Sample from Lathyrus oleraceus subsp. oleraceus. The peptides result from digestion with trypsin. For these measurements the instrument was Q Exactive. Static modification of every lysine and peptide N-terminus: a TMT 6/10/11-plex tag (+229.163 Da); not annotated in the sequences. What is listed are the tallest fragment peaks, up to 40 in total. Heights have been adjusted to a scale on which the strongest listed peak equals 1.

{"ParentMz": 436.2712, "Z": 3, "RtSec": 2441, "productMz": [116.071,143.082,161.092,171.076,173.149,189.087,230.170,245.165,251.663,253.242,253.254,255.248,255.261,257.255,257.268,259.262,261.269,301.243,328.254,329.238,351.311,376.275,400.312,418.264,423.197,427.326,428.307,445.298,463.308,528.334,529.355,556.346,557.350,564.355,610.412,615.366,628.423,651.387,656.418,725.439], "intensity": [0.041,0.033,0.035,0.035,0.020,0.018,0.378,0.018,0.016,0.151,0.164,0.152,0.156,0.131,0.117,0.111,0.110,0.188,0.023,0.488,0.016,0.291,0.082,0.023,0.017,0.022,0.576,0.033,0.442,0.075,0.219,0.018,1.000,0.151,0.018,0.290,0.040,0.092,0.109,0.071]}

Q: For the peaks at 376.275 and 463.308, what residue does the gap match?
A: The gap comes to 87.033. The residue that fits is serine (S), residue mass 87.032.

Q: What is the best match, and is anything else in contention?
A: {"VVEVSTSK": "99%"}

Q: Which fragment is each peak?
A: 557.35 b(3)+ | 428.31 b(2)+ | 329.24 b(1)+ | 463.31 y(2)+ | 230.17 cleaved tag | 376.28 y(1)+ | 529.36 a(3)+ | 301.24 a(1)+ | 564.36 y(3)+ | 656.42 b(4)+ | 651.39 y(4)+ | 400.31 a(2)+ | 725.44 b(5)-H2O+ | 628.42 a(4)+ | 171.08 internal ST-H2O | 161.09 internal ST-CO | 445.30 y(2)-H2O+ | 189.09 internal ST

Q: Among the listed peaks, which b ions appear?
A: b1, b2, b3 and b4.

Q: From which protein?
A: Eukaryotic translation initiation factor 5A (KIW84_040257, A0A9D4X4R1, Pisum sativum), residues 42 to 49; it is shared, with other genes numbering 3.

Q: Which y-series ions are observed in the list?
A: y1, y2, y3 and y4.